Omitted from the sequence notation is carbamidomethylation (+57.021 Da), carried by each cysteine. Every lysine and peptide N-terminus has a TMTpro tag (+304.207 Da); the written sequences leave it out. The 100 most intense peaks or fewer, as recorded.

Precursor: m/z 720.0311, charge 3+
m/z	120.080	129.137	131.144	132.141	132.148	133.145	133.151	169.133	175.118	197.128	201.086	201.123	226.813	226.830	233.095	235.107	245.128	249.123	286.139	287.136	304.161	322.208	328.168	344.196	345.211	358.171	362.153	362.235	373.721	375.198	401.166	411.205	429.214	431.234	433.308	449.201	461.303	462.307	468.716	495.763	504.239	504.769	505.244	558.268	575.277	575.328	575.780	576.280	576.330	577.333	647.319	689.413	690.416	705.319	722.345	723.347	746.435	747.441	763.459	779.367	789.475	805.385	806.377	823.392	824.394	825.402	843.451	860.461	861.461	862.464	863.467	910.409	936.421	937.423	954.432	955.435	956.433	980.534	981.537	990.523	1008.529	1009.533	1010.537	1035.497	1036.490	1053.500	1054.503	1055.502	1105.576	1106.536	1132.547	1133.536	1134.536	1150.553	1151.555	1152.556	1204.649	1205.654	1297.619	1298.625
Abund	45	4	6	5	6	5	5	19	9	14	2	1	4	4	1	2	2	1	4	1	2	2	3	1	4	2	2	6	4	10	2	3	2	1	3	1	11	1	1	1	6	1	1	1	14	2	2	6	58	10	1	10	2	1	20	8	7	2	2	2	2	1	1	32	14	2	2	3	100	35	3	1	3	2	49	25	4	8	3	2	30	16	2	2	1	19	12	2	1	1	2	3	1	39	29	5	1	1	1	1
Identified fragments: b6+ (861.461); b3+ (576.330); y8+ (954.432); imm. F (120.080); y10+ (1150.553); b6+ 13C (862.464); y7+ (823.392); b7+ (1008.529); y10+ 13C (1151.555); y8+ 13C (955.435); y6+ (722.345); int(PV-CO) (169.133); y9+ (1053.500); b7+ 13C (1009.533); y5+ (575.277); y7+ 13C (824.394); int(PV) (197.128); y9+ 13C (1054.503); b2+ (461.303); b4+ (689.413); b3+ 13C (577.333); y3+ (375.198); y1+ (175.118); a7+ (980.534); y6+ 13C (723.347); b5+ (746.435); b1+ (362.235); reporter ion (131.144); y4+ (504.239); int(PVMTF) (576.280); reporter ion (132.148); reporter ion (133.145); y10+ 13C2 (1152.556); reporter ion (133.151); reporter ion (132.141); reporter ion (129.137); int(DLG) (286.139); y8+ 13C2 (956.433); y8-H2O+ (936.421); a7+ 13C (981.537); b6+ 13C2 (863.467); a2+ (433.308); int(PVM) (328.168); y10-NH3+ (1133.536); y8-H2O+ 13C (937.423); b4+ 13C (690.416); y10-H2O+ (1132.547); y3-NH3+ (358.171); int(DLGD) (401.166); int(AE) (201.086); y2+ (304.161); b6-H2O+ (843.451); int(FP) (245.128); b5+ 13C (747.441); b7+ 13C2 (1010.537); y9+ 13C2 (1055.502); int(PVMT) (429.214); y9-H2O+ (1035.497); b7-H2O+ (990.523); y7+ 13C2 (825.402); b2+ 13C (462.307); y7-H2O+ (805.385); int(MT) (233.095); b9+ (1204.649); y11+ (1297.619); int(TF) (249.123); y2-NH3+ (287.136); y4+ 13C (505.244); int(FPV) (344.196); b9+ 13C (1205.654); int(PVMTFA) (647.319); int(TFAE) (449.201); y10-NH3+ 13C (1134.536); y11+ 13C (1298.625); y6-NH3+ (705.319); y8-H2O++ (468.716); b8+ (1105.576)
Possible identities:
* GVDLGDFPVMTFAEAER - secure, 99%
PTMs: only the fixed ones; Molecular formula: C90[13C]7H149N21[15N]2O30S; Precursor mass error: -1.0 ppm; Explained intensity: 94%; Cleavages seen: 16 of 16; Measured neutral mass: 2157.071 Da

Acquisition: Digestion was done with trypsin. The experiment used Orbitrap Fusion Lumos as its mass spectrometer.